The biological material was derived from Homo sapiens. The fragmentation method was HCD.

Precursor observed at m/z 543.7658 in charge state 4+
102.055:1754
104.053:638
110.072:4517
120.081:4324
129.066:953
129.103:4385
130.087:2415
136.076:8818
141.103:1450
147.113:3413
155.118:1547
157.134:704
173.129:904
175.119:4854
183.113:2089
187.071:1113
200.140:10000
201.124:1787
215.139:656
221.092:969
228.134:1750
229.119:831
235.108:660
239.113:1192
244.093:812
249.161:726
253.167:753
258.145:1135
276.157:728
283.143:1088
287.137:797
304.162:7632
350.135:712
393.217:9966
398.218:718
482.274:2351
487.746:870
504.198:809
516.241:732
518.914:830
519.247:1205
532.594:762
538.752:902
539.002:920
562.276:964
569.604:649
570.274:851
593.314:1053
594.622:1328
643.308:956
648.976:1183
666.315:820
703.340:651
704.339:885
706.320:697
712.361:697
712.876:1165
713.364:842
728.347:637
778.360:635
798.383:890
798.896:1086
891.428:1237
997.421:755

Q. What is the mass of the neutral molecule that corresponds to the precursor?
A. The m/z less the proton mass (1.00728), all multiplied by 4, is 2171.034 Da.

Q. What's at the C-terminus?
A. Arginine (R).

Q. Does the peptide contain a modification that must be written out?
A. No, none.

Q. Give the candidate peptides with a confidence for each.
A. NIYGEGDTHTALDLRPDER - high

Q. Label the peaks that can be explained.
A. {"immonium E": 102.055, "immonium H": 110.072, "immonium Y": 136.076, "y1": 175.119, "GE internal": 187.071, "a2": 200.140, "LD-CO internal": 201.124, "YG internal": 221.092, "b2": 228.134, "LD internal": 229.119, "TH internal": 239.113, "GEG internal": 244.093, "y2-NH3": 287.137, "y2": 304.162, "YGE internal": 350.135, "y6 2+": 393.217, "DLRP internal": 482.274, "y4": 516.241, "y14 3+": 532.594, "y10 2+": 593.314, "y16 3+": 594.622, "y17 3+": 648.976, "y12 2+": 712.361, "y14 2+": 798.383, "y16 2+": 891.428}

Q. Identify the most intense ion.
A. The ion a2 accounts for m/z 200.140: the first 2 residues (NI), charge 1+, minus CO.